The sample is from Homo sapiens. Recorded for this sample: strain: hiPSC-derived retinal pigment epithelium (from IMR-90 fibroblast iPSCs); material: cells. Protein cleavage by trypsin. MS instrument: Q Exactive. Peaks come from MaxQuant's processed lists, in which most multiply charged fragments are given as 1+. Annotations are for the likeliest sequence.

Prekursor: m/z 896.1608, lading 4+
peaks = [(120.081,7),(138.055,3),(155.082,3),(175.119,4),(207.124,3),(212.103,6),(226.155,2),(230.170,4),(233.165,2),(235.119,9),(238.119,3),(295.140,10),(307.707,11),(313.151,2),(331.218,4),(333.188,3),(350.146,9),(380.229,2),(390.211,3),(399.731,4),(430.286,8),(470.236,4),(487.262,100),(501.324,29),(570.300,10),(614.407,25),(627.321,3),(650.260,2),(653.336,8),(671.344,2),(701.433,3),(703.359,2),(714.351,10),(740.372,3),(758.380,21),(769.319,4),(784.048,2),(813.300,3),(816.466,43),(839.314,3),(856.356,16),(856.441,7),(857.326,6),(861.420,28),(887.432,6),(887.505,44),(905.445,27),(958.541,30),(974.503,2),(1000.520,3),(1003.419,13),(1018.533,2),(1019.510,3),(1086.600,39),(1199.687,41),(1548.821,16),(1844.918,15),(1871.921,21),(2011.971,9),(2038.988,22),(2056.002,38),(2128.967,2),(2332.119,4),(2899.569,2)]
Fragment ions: imm. F = 120.081, internal-PG = 155.082, y1 = 175.119, internal-PH-CO = 207.124, internal-PGG = 212.103, tag ion = 230.170, internal-PH = 235.119, internal-PGGT = 313.151, b1 = 331.218, y3 = 333.188, internal-PHD = 350.146, y4 = 390.211, b2 = 430.286, y5-NH3 = 470.236, y5 = 487.262, b3 = 501.324, y6-H3PO4 = 570.300, b4 = 614.407, y6-H2O = 650.260, y7-H3PO4 = 671.344, b5 = 701.433, y8-H3PO4 = 758.380, y7 = 769.319, b6 = 816.466, y8 = 856.356, b14(2+) = 856.441, b7 = 887.505, y9-H3PO4 = 905.445, b8 = 958.541, y9 = 1003.419, y10-H3PO4 = 1018.533, b9 = 1086.600, b10 = 1199.687, b13 = 1548.821, b15 = 1871.921, b17-H3PO4 = 2056.002
Sequence: (tmt)-TVAISDAAQLPHDYC(cam)TT(ph)PGGTLFSTT(ph)PGGTR
Estimated probability: 70%
Could also be: (tmt)-TVAISDAAQLPHDYC(cam)T(ph)TPGGTLFSTT(ph)PGGTR (prob. 15%); (tmt)-TVAISDAAQLPHDYC(cam)TTPGGT(ph)LFSTT(ph)PGGTR (prob. 10%)
The peaks do not settle the modification site.
Source protein: Eukaryotic translation initiation factor 4E-binding protein 2 (EIF4EBP2, Q13542)
Residues: 21-51
Species: Homo sapiens
Measured neutral mass: 3580.614 Da